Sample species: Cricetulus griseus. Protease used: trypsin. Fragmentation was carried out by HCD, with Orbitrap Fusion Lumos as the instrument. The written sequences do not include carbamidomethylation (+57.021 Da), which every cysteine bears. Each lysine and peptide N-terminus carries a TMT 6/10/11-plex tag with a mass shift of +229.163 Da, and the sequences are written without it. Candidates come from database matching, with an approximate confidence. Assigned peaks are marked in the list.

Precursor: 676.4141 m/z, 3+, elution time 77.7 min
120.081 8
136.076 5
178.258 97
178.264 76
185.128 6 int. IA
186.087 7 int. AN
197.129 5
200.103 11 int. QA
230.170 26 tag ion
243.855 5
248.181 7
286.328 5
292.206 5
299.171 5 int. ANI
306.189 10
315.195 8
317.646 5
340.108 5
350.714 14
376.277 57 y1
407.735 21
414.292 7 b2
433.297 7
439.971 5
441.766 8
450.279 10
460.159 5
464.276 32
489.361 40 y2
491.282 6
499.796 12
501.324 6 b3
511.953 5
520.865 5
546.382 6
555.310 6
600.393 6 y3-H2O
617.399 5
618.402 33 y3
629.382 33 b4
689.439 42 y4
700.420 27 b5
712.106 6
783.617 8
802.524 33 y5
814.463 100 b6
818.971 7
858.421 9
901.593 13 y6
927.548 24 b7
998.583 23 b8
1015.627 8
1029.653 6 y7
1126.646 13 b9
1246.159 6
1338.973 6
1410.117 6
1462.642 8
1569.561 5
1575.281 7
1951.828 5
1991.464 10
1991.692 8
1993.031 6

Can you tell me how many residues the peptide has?
15 amino acid residues.

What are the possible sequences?
LASQANIAQVLAELK
Match probability: 0.99
Could also be: n/a